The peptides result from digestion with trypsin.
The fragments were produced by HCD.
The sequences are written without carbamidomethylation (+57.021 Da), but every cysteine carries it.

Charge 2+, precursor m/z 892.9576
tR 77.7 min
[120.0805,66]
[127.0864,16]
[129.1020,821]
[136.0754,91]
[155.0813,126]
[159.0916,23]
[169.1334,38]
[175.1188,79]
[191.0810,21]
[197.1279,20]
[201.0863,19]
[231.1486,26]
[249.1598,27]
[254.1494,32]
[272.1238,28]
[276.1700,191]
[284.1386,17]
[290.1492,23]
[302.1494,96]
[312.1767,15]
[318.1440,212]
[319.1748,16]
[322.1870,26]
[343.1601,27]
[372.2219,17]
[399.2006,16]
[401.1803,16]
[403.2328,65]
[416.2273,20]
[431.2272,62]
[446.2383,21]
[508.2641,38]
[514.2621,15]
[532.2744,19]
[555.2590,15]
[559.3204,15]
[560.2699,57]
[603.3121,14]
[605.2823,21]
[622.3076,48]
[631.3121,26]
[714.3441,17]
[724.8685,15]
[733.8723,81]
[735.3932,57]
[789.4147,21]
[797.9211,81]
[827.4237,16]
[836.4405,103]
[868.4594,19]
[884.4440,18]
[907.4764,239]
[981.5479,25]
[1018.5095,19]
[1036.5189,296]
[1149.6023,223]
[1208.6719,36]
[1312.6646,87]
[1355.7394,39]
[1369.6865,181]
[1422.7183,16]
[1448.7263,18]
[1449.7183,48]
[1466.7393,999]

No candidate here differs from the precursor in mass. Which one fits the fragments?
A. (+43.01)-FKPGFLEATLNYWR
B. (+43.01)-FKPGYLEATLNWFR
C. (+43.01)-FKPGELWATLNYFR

The answer is B, (+43.01)-FKPGYLEATLNWFR.

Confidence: 99%
Fragment matches:
175.1188: y1
322.1870: y2
508.2641: y3
622.3076: y4
735.3932: y5
836.4405: y6
907.4764: y7
1036.5189: y8
1149.6023: y9
1312.6646: y10
1369.6865: y11
1466.7393: y12
733.8723: y12++
797.9211: y13++
191.0810: b1
319.1748: b2
416.2273: b3
605.2823: y4-NH3
1018.5095: y8-H2O
1448.7263: y12-H2O
1449.7183: y12-NH3
724.8685: y12-H2O++
789.4147: y13-NH3++
302.1494: b2-NH3
399.2006: b3-NH3
884.4440: precursor-NH3++
127.0864: int PG-CO
155.0813: int PG
201.0863: int EA
318.1440: int PGY
431.2272: int PGYL
446.2383: int KPGY
560.2699: int PGYLE
120.0805: immonium F
136.0754: immonium Y
159.0916: immonium W